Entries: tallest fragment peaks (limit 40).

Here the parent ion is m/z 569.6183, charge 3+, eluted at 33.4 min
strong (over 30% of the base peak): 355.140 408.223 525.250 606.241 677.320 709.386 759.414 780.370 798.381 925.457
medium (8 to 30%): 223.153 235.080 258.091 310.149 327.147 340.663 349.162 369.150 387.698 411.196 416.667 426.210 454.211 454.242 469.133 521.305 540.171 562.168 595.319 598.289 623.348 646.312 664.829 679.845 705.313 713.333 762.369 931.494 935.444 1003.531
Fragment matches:
* 408.223 = y3+ +FNK
* 521.305 = y4+ +L
* 759.414 = y6+ +TH
* 931.494 = y8+ +TA
* 679.845 = y12++
* 349.162 = b3+ +NHP
* 606.241 = b5+ +PC[+57.0215]
* 705.313 = b6+ +V
* 525.250 = b10++
* 235.080 = b2-NH3+
* 677.320 = a6+
* 310.149 = int ATH
* 355.140 = int PPC[+57.0215]
* 411.196 = int TATH
* 454.211 = int PPC[+57.0215]V
Shortlist: {"NHPPC[+57.0215]VATATHLFNK": "99%"}
Molecular formula: C75H115N23O21S
Error: -1.6 ppm
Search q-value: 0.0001
Observed mass: 1705.833 Da

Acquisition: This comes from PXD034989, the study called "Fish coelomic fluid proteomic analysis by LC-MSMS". Proteins were proteolysed with trypsin. Data acquired on timsTOF Pro.